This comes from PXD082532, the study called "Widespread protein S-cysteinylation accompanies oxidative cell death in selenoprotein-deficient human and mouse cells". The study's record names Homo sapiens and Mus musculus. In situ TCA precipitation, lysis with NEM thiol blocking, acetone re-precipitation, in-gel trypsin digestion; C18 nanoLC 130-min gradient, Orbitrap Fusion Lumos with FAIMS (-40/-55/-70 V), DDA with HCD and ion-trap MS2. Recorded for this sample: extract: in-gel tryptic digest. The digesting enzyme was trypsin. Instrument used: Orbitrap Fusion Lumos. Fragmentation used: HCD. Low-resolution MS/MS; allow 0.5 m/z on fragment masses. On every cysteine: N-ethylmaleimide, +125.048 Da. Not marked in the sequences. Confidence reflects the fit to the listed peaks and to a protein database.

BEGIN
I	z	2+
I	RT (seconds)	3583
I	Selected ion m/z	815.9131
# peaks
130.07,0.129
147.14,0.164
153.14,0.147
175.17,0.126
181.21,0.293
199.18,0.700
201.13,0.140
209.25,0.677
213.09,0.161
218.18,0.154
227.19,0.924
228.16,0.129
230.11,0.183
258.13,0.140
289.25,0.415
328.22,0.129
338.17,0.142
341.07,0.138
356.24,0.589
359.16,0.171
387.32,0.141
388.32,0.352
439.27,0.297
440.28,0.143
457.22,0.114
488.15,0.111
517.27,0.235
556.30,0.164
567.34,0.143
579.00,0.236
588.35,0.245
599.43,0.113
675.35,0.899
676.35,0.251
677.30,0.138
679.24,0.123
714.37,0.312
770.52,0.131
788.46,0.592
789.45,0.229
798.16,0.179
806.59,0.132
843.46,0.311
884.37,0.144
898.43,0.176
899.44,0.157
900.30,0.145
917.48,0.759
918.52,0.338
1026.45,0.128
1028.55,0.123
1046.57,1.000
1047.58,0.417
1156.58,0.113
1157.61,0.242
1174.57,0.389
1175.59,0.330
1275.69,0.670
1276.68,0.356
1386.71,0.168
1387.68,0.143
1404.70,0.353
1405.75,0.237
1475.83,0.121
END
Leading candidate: [Acetyl]-LAETQEEISAEVAAK
Confidence: 80%
Competing matches: -
Observed mass: 1629.812 Da
Matched peaks:
147.14 → y_1
218.18 → y_2
289.25 → y_3
388.32 → y_4
517.27 → y_5
588.35 → y_6
675.35 → y_7
788.46 → y_8
917.48 → y_9
1046.57 → y_10
1174.57 → y_11
1275.69 → y_12
1404.70 → y_13
1475.83 → y_14
227.19 → b_2
356.24 → b_3
457.22 → b_4
714.37 → b_6
843.46 → b_7
130.07 → y_1-NH3
201.13 → y_2-NH3
770.52 → y_8-H2O
1028.55 → y_10-H2O
1156.58 → y_11-H2O
1157.61 → y_11-NH3
579.00 → y_11-H2O^2
1386.71 → y_13-H2O
209.25 → b_2-H2O
338.17 → b_3-H2O
439.27 → b_4-H2O
567.34 → b_5-H2O
1026.45 → b_9-NH3
199.18 → a_2
328.22 → a_3
676.35 → y_7+i
789.45 → y_8+i
918.52 → y_9+i
1047.58 → y_10+i
1175.59 → y_11+i
1276.68 → y_12+i
1405.75 → y_13+i